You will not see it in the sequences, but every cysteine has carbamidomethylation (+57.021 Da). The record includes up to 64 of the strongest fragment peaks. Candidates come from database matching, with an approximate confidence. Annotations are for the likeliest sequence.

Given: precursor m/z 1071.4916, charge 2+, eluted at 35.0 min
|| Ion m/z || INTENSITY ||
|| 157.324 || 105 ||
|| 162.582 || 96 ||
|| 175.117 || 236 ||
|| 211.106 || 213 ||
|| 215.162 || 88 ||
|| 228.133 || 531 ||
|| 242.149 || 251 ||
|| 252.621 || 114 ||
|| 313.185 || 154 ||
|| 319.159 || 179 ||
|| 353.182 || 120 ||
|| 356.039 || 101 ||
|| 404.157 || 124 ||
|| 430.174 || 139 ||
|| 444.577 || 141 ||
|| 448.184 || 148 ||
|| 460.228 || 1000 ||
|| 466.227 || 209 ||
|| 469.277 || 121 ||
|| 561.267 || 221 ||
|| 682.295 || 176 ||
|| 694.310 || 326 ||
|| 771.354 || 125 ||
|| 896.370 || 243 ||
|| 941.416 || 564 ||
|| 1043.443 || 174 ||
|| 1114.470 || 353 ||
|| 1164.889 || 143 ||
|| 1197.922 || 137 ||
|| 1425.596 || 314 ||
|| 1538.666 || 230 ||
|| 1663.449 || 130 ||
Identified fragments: {"175.117": "y1", "694.310": "y5", "896.370": "y7", "1043.443": "y8", "1114.470": "y9", "228.133": "b2", "469.277": "b4", "460.228": "y3-H2O", "1425.596": "y12-CH4SO", "211.106": "b2-NH3", "242.149": "int QL", "313.185": "int LQA"}
Peptide matches: {"VQLQALNNM(+15.99)AFSDSEW(+15.99)TR": 0.35}
Measured neutral mass: 2140.969 Da

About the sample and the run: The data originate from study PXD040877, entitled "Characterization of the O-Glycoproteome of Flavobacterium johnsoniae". Biological source: Flavobacterium johnsoniae UW101. Sample details: strain: UW101; material: soluble fraction; extract: SDS-PAGE gel bands, trypsin digest. Proteins were cut into peptides with trypsin. Note that the instrument was Orbitrap Fusion Lumos.